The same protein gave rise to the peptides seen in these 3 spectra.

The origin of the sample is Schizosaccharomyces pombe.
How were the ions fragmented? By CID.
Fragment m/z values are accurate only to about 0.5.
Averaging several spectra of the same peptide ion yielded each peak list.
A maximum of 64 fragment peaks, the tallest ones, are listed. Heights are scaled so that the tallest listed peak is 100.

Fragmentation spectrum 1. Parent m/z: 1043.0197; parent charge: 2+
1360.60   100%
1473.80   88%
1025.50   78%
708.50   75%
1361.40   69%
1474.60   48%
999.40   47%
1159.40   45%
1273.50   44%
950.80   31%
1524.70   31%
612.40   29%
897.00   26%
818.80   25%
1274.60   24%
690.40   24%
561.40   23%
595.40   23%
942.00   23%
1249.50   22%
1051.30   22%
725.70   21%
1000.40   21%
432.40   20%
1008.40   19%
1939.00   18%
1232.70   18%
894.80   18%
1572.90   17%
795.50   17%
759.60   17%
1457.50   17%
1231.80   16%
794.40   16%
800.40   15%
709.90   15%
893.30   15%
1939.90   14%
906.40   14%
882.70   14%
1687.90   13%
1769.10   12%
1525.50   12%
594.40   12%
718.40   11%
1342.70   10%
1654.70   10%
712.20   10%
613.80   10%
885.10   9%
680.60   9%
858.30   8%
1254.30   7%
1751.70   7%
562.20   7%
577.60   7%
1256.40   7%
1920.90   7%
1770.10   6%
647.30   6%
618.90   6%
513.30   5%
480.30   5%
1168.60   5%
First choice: ALLTNVLSNC(cam)YQFEDGIK
Certainty: 99%
What each peak is:
1360.60   100% = y11
1473.80   88% = y12
1025.50   78% = none
708.50   75% = y6
1361.40   69% = y11+i
1474.60   48% = none
999.40   47% = y8
1159.40   45% = y9
1273.50   44% = y10
950.80   31% = y16²⁺
1524.70   31% = b13
612.40   29% = b6
897.00   26% = none
818.80   25% = none
1274.60   24% = y10+i
690.40   24% = y6-H2O
561.40   23% = y5
595.40   23% = b6-NH3
942.00   23% = y16-H2O²⁺
1249.50   22% = b11
1051.30   22% = none
725.70   21% = b7
1000.40   21% = y8+i
432.40   20% = y4
1008.40   19% = none
1939.00   18% = b17
1232.70   18% = b11-NH3
894.80   18% = y15²⁺
1572.90   17% = y13
795.50   17% = b8-NH3
759.60   17% = none
1457.50   17% = none
1231.80   16% = none
794.40   16% = b8-H2O
800.40   15% = none
709.90   15% = none
893.30   15% = none
1939.90   14% = b17+i
906.40   14% = none
882.70   14% = none
1687.90   13% = none
1769.10   12% = none
1525.50   12% = b13+i
594.40   12% = b6-H2O
718.40   11% = none
1342.70   10% = none
1654.70   10% = none
712.20   10% = none
613.80   10% = none
885.10   9% = none
680.60   9% = none
858.30   8% = none
1254.30   7% = none
1751.70   7% = b15-NH3
562.20   7% = none
577.60   7% = none
1256.40   7% = y10-NH3
1920.90   7% = b17-H2O
1770.10   6% = none
647.30   6% = none
618.90   6% = none
513.30   5% = b5
480.30   5% = none
1168.60   5% = none

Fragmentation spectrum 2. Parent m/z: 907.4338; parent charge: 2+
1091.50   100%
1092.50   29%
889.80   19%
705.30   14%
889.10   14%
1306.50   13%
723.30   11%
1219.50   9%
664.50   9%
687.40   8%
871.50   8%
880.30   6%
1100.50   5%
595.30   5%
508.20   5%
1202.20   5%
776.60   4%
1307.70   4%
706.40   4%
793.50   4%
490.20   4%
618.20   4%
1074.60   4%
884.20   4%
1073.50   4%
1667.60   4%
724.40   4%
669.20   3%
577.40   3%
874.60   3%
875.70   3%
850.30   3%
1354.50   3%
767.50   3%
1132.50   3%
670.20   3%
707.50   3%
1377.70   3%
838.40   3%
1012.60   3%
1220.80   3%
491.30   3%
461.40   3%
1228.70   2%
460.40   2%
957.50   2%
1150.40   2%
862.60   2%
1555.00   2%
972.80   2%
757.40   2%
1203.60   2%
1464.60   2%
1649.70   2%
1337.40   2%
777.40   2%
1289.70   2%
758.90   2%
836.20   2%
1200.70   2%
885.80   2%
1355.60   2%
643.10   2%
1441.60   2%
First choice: DFSSASQPNSEGFSILK
Certainty: 99%
What each peak is:
1091.50   100% = y10
1092.50   29% = y10+i
889.80   19% = none
705.30   14% = b7-H2O
889.10   14% = none
1306.50   13% = y12
723.30   11% = b7
1219.50   9% = y11
664.50   9% = y6
687.40   8% = none
871.50   8% = none
880.30   6% = none
1100.50   5% = none
595.30   5% = b6
508.20   5% = b5
1202.20   5% = none
776.60   4% = none
1307.70   4% = y12+i
706.40   4% = none
793.50   4% = y7
490.20   4% = b5-H2O
618.20   4% = none
1074.60   4% = y10-NH3
884.20   4% = none
1073.50   4% = y10-H2O
1667.60   4% = b16
724.40   4% = b7+i
669.20   3% = none
577.40   3% = b6-H2O
874.60   3% = none
875.70   3% = none
850.30   3% = none
1354.50   3% = b13
767.50   3% = none
1132.50   3% = b11-H2O
670.20   3% = none
707.50   3% = none
1377.70   3% = y13
838.40   3% = none
1012.60   3% = none
1220.80   3% = none
491.30   3% = none
461.40   3% = none
1228.70   2% = none
460.40   2% = y4
957.50   2% = none
1150.40   2% = b11
862.60   2% = y8-H2O
1555.00   2% = none
972.80   2% = none
757.40   2% = none
1203.60   2% = none
1464.60   2% = none
1649.70   2% = b16-H2O
1337.40   2% = none
777.40   2% = none
1289.70   2% = none
758.90   2% = none
836.20   2% = none
1200.70   2% = none
885.80   2% = none
1355.60   2% = b13+i
643.10   2% = none
1441.60   2% = b14

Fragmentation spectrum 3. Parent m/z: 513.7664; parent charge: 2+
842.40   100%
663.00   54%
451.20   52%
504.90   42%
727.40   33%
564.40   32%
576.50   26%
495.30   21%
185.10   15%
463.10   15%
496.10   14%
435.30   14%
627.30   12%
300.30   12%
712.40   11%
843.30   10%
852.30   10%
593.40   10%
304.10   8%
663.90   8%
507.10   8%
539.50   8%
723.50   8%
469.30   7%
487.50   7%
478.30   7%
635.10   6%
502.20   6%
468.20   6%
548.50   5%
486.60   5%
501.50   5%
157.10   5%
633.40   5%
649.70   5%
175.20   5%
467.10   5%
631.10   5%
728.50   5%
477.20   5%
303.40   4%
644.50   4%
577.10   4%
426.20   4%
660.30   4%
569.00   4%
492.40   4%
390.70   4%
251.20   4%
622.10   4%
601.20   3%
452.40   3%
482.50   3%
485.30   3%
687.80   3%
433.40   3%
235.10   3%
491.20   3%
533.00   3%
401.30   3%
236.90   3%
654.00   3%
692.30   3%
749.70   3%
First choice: ALDYIFER
Certainty: 99%
What each peak is:
842.40   100% = y6
663.00   54% = none
451.20   52% = y3
504.90   42% = parent-H2O²⁺
727.40   33% = y5
564.40   32% = y4
576.50   26% = b5
495.30   21% = none
185.10   15% = b2
463.10   15% = b4
496.10   14% = none
435.30   14% = a4
627.30   12% = none
300.30   12% = b3
712.40   11% = none
843.30   10% = y6+i
852.30   10% = b7
593.40   10% = none
304.10   8% = y2
663.90   8% = none
507.10   8% = none
539.50   8% = none
723.50   8% = b6
469.30   7% = none
487.50   7% = none
478.30   7% = none
635.10   6% = none
502.20   6% = none
468.20   6% = none
548.50   5% = none
486.60   5% = none
501.50   5% = none
157.10   5% = none
633.40   5% = none
649.70   5% = none
175.20   5% = y1
467.10   5% = none
631.10   5% = none
728.50   5% = y5+i
477.20   5% = none
303.40   4% = none
644.50   4% = none
577.10   4% = none
426.20   4% = none
660.30   4% = none
569.00   4% = none
492.40   4% = none
390.70   4% = none
251.20   4% = none
622.10   4% = none
601.20   3% = none
452.40   3% = y3+i
482.50   3% = none
485.30   3% = none
687.80   3% = none
433.40   3% = none
235.10   3% = none
491.20   3% = none
533.00   3% = none
401.30   3% = none
236.90   3% = none
654.00   3% = none
692.30   3% = none
749.70   3% = none

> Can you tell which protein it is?
E3 ubiquitin-protein ligase ptr1 (ptr1, O13834).